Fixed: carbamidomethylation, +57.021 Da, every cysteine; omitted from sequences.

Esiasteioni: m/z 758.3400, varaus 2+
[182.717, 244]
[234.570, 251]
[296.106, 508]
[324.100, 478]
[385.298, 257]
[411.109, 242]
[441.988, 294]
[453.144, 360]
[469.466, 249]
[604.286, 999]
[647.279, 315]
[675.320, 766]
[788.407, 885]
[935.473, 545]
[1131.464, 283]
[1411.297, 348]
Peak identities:
604.286 y5
675.320 y6
788.407 y7
935.473 y8
324.100 b2
453.144 b3
296.106 a2
Proposed sequence: CYEQFLAPTCAR 99%
Elemental formula: C65H98N18O20S2 | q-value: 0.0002 | Observed mass: 1514.665 Da

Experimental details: This sample is of Sparus aurata origin. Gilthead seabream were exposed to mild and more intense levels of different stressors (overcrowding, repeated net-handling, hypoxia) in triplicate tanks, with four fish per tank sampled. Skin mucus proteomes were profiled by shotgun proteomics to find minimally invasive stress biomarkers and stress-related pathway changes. Experimental condition: material: skin mucus; treatment: hypoxia. Proteins were cut into peptides with trypsin. The mass spectrometer was Q Exactive.